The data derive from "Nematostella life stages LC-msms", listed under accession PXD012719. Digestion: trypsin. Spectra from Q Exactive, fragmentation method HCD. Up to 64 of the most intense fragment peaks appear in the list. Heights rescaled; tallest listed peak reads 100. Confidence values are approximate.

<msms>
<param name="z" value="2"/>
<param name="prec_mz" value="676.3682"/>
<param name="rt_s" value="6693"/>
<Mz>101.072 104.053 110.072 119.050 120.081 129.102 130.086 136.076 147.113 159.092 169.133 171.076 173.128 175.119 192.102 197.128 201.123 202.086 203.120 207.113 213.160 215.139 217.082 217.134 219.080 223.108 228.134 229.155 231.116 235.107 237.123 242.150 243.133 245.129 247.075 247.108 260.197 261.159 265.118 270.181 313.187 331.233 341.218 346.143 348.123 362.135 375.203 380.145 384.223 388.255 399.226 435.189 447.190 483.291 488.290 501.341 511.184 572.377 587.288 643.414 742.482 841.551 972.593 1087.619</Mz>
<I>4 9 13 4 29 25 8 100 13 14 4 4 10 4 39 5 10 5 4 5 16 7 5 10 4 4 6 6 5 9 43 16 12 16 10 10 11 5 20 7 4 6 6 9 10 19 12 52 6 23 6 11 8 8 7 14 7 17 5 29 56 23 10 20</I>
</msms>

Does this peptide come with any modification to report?
Negative.

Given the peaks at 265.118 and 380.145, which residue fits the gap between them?
For a gap of 115.027, the match is aspartate (D), with residue mass 115.027.

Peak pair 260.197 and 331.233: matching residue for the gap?
A residue mass of 71.037, that of alanine (A), matches the observed gap of 71.036.

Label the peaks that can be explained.
104.053: M immonium | 129.102: y1-H2O | 130.086: y1-NH3 | 136.076: Y immonium | 147.113: y1 | 203.120: internal-MV-CO | 217.082: internal-TD | 219.080: internal-DM-CO | 231.116: internal-MV | 237.123: a2 | 242.150: internal-VAA | 247.075: internal-DM | 247.108: b2-H2O | 260.197: y2 | 265.118: b2 | 270.181: internal-VVA | 313.187: internal-AAIG | 331.233: y3 | 341.218: internal-VVAA | 346.143: internal-DMV | 348.123: internal-TDM | 362.135: b3-H2O | 380.145: b3 | 388.255: y4 | 447.190: internal-TDMV | 501.341: y5 | 511.184: b4 | 572.377: y6 | 643.414: y7 | 742.482: y8 | 841.551: y9 | 972.593: y10 | 1087.619: y11

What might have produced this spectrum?
YTDMVVAAIGALK [0.99]

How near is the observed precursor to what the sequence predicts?
A theoretical m/z of 676.3681 puts the error at +0.1 ppm.